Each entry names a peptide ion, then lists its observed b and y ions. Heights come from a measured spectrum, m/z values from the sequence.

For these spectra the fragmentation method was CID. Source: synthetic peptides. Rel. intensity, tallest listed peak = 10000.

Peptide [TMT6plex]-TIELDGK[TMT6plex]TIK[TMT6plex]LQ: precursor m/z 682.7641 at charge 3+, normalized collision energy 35
  picco 950.608 int. 600 <b11++>
  picco 894.066 int. 500 <b10++>
  picco 858.477 int. 600 <b6>
  picco 831.550 int. 200 <y5>
  picco 801.995 int. 1600 <y10++>
  picco 801.456 int. 4299 <b5>
  picco 737.474 int. 400 <y9++>
  picco 730.502 int. 200 <y4>
  picco 715.437 int. 100 <b9++>
  picco 686.429 int. 100 <b4>
  picco 658.895 int. 400 <b8++>
  picco 623.418 int. 10000 <y7++>
  picco 617.418 int. 300 <y3>
  picco 608.371 int. 300 <b7++>
  picco 594.908 int. 100 <y6++>
  picco 573.345 int. 700 <b3>
  picco 444.302 int. 200 <b2>
  picco 331.218 int. 200 <b1>

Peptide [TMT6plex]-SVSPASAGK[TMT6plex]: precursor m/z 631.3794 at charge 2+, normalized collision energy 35
  picco 945.557 int. 2000 <y8>
  picco 886.483 int. 1300 <b8>
  picco 846.488 int. 6401 <y7>
  picco 829.462 int. 1500 <b7>
  picco 759.456 int. 10000 <y6>
  picco 758.425 int. 1700 <b6>
  picco 671.393 int. 1200 <b5>
  picco 662.403 int. 800 <y5>
  picco 600.355 int. 8301 <b4>
  picco 591.366 int. 3799 <y4>
  picco 504.334 int. 3401 <y3>
  picco 503.303 int. 7598 <b3>
  picco 473.282 int. 1100 <y8++>
  picco 433.297 int. 2100 <y2>
  picco 423.748 int. 400 <y7++>
  picco 416.271 int. 3799 <b2>
  picco 380.232 int. 100 <y6++>
  picco 376.276 int. 4299 <y1>
  picco 331.705 int. 300 <y5++>
  picco 317.202 int. 2400 <b1>

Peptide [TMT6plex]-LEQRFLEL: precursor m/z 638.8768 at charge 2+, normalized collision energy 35
  picco 1016.609 int. 357 <b6>
  picco 934.499 int. 2142 <y7>
  picco 805.457 int. 5713 <y6>
  picco 756.457 int. 357 <b4>
  picco 677.398 int. 357 <y5>
  picco 600.355 int. 1071 <b3>
  picco 573.329 int. 10000 <b7++>
  picco 508.808 int. 2500 <b6++>
  picco 472.297 int. 7500 <b2>
  picco 452.266 int. 1428 <b5++>
  picco 378.732 int. 2500 <b4++>
  picco 343.254 int. 2142 <b1>

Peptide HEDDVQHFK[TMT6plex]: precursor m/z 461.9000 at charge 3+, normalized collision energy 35
  picco 861.349 int. 200 <b7>
  picco 788.462 int. 200 <y4>
  picco 724.290 int. 5098 <b6>
  picco 660.403 int. 2600 <y3>
  picco 623.817 int. 6001 <y8++>
  picco 596.231 int. 1899 <b5>
  picco 559.296 int. 5298 <y7++>
  picco 523.344 int. 8398 <y2>
  picco 504.712 int. 2600 <b8++>
  picco 501.782 int. 800 <y6++>
  picco 497.163 int. 4900 <b4>
  picco 444.269 int. 10000 <y5++>
  picco 431.178 int. 7300 <b7++>
  picco 394.734 int. 400 <y4++>
  picco 382.136 int. 700 <b3>
  picco 376.276 int. 6299 <y1>
  picco 362.648 int. 400 <b6++>
  picco 330.705 int. 8398 <y3++>
  picco 298.619 int. 100 <b5++>
  picco 267.109 int. 1700 <b2>
  picco 262.176 int. 200 <y2++>
  picco 249.085 int. 1100 <b4++>
  picco 191.572 int. 200 <b3++>

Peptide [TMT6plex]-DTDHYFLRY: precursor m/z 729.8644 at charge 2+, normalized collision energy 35
  picco 1121.547 int. 200 <b7>
  picco 1114.532 int. 1000 <y8>
  picco 1013.484 int. 200 <y7>
  picco 1008.462 int. 400 <b6>
  picco 898.457 int. 10000 <y6>
  picco 861.394 int. 600 <b5>
  picco 761.398 int. 300 <y5>
  picco 698.331 int. 1100 <b4>
  picco 639.327 int. 3999 <b8++>
  picco 598.335 int. 500 <y4>
  picco 561.272 int. 9702 <b3>
  picco 557.769 int. 200 <y8++>
  picco 504.735 int. 900 <b6++>
  picco 451.266 int. 200 <y3>
  picco 446.245 int. 300 <b2>
  picco 431.201 int. 900 <b5++>
  picco 349.669 int. 300 <b4++>
  picco 345.197 int. 900 <b1>
  picco 338.182 int. 200 <y2>

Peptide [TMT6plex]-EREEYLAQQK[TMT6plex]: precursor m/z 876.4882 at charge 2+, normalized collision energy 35
  picco 1393.764 int. 400 <y9>
  picco 1376.701 int. 2800 <b9>
  picco 1248.642 int. 3101 <b8>
  picco 1237.663 int. 2200 <y8>
  picco 1120.584 int. 3000 <b7>
  picco 1108.620 int. 2100 <y7>
  picco 1049.547 int. 2100 <b6>
  picco 979.577 int. 7100 <y6>
  picco 936.462 int. 1400 <b5>
  picco 816.514 int. 1801 <y5>
  picco 773.399 int. 6001 <b4>
  picco 703.430 int. 4600 <y4>
  picco 697.385 int. 10000 <y9++>
  picco 688.854 int. 1801 <b9++>
  picco 644.357 int. 2500 <b3>
  picco 632.393 int. 2600 <y3>
  picco 624.825 int. 500 <b8++>
  picco 560.795 int. 300 <b7++>
  picco 515.314 int. 1700 <b2>
  picco 504.334 int. 2900 <y2>
  picco 376.276 int. 3501 <y1>
  picco 359.213 int. 700 <b1>

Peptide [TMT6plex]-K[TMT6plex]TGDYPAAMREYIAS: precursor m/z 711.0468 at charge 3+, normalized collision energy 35
  picco 1271.609 int. 2200 <y11>
  picco 1108.546 int. 1300 <y10>
  picco 1023.588 int. 300 <b5>
  picco 1013.545 int. 400 <b14++>
  picco 1011.493 int. 300 <y9>
  picco 978.027 int. 1300 <b13++>
  picco 940.456 int. 300 <y8>
  picco 921.485 int. 600 <b12++>
  picco 869.419 int. 200 <y7>
  picco 860.524 int. 600 <b4>
  picco 839.953 int. 300 <b11++>
  picco 775.432 int. 100 <b10++>
  picco 738.378 int. 100 <y6>
  picco 697.381 int. 300 <b9++>
  picco 688.476 int. 200 <b2>
  picco 631.861 int. 700 <b8++>
  picco 596.342 int. 700 <b7++>
  picco 587.428 int. 200 <b1>
  picco 582.277 int. 100 <y5>
  picco 560.824 int. 900 <b6++>
  picco 554.776 int. 300 <y10++>
  picco 512.297 int. 1300 <b5++>
  picco 430.766 int. 10000 <b4++>
  picco 373.252 int. 200 <b3++>
  picco 344.742 int. 100 <b2++>
  picco 294.218 int. 100 <b1++>

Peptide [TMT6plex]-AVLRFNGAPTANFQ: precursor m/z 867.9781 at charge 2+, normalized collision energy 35
  picco 1588.880 int. 200 <b13>
  picco 1441.811 int. 600 <b12>
  picco 1434.749 int. 500 <y13>
  picco 1335.680 int. 600 <y12>
  picco 1327.768 int. 700 <b11>
  picco 1256.731 int. 500 <b10>
  picco 1222.596 int. 400 <y11>
  picco 1066.495 int. 200 <y10>
  picco 1058.631 int. 5200 <b8>
  picco 987.594 int. 800 <b7>
  picco 930.572 int. 1300 <b6>
  picco 816.529 int. 600 <b5>
  picco 805.384 int. 300 <y8>
  picco 794.943 int. 9199 <b13++>
  picco 748.362 int. 200 <y7>
  picco 721.409 int. 10000 <b12++>
  picco 717.878 int. 100 <y13++>
  picco 677.325 int. 1801 <y6>
  picco 669.461 int. 800 <b4>
  picco 668.344 int. 100 <y12++>
  picco 664.388 int. 2000 <b11++>
  picco 628.869 int. 1100 <b10++>
  picco 580.273 int. 300 <y5>
  picco 578.345 int. 300 <b9++>
  picco 529.819 int. 600 <b8++>
  picco 513.360 int. 400 <b3>
  picco 494.301 int. 200 <b7++>
  picco 479.225 int. 100 <y4>
  picco 400.276 int. 800 <b2>
  picco 301.207 int. 400 <b1>
  picco 294.145 int. 200 <y2>

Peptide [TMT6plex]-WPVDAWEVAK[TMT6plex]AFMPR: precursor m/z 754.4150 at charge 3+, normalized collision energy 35
  picco 1277.724 int. 300 <y9>
  picco 1212.625 int. 100 <b8>
  picco 1148.681 int. 400 <y8>
  picco 1113.557 int. 500 <b7>
  picco 1049.613 int. 700 <y7>
  picco 1044.063 int. 600 <b14++>
  picco 995.537 int. 1400 <b13++>
  picco 984.514 int. 400 <b6>
  picco 978.576 int. 500 <y6>
  picco 930.016 int. 800 <b12++>
  picco 923.498 int. 10000 <y14++>
  picco 874.971 int. 300 <y13++>
  picco 856.482 int. 900 <b11++>
  picco 825.437 int. 500 <y12++>
  picco 820.964 int. 1000 <b10++>
  picco 798.435 int. 1000 <b5>
  picco 767.924 int. 5298 <y11++>
  picco 732.405 int. 300 <y10++>
  picco 727.398 int. 3101 <b4>
  picco 639.366 int. 400 <y9++>
  picco 621.318 int. 700 <y5>
  picco 612.371 int. 300 <b3>
  picco 574.844 int. 1100 <y8++>
  picco 550.281 int. 400 <y4>
  picco 525.310 int. 300 <y7++>
  picco 489.791 int. 200 <y6++>
  picco 416.250 int. 2100 <b1>
  picco 403.212 int. 300 <y3>
  picco 272.172 int. 300 <y2>

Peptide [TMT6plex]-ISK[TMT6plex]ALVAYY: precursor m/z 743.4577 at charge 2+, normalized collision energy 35
  picco 1143.661 int. 700 <y8>
  picco 1141.771 int. 400 <b7>
  picco 1070.734 int. 600 <b6>
  picco 1056.629 int. 100 <y7>
  picco 971.665 int. 500 <b5>
  picco 858.581 int. 300 <b4>
  picco 787.544 int. 200 <b3>
  picco 699.371 int. 200 <y6>
  picco 652.921 int. 10000 <b8++>
  picco 628.334 int. 200 <y5>
  picco 572.334 int. 7100 <y8++>
  picco 571.389 int. 7500 <b7++>
  picco 535.871 int. 5098 <b6++>
  picco 528.818 int. 500 <y7++>
  picco 515.250 int. 600 <y4>
  picco 486.336 int. 4299 <b5++>
  picco 430.286 int. 600 <b2>
  picco 429.794 int. 1000 <b4++>
  picco 416.182 int. 600 <y3>
  picco 345.145 int. 300 <y2>
  picco 343.254 int. 400 <b1>

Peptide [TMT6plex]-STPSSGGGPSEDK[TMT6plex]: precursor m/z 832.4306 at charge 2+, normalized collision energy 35
  picco 1347.659 int. 1300 <y12>
  picco 1288.585 int. 8599 <b12>
  picco 1246.611 int. 10000 <y11>
  picco 1173.558 int. 1700 <b11>
  picco 1149.558 int. 900 <y10>
  picco 1062.526 int. 1400 <y9>
  picco 1044.516 int. 700 <b10>
  picco 975.494 int. 3101 <y8>
  picco 957.484 int. 200 <b9>
  picco 918.473 int. 1300 <y7>
  picco 861.452 int. 2800 <y6>
  picco 860.431 int. 2300 <b8>
  picco 804.430 int. 3000 <y5>
  picco 803.410 int. 2500 <b7>
  picco 746.388 int. 1100 <b6>
  picco 707.377 int. 500 <y4>
  picco 689.367 int. 1400 <b5>
  picco 674.333 int. 2200 <y12++>
  picco 623.809 int. 4500 <y11++>
  picco 620.345 int. 700 <y3>
  picco 602.335 int. 1500 <b4>
  picco 575.283 int. 100 <y10++>
  picco 491.303 int. 2000 <y2>
  picco 418.250 int. 4900 <b2>
  picco 376.276 int. 9502 <y1>
  picco 317.202 int. 1899 <b1>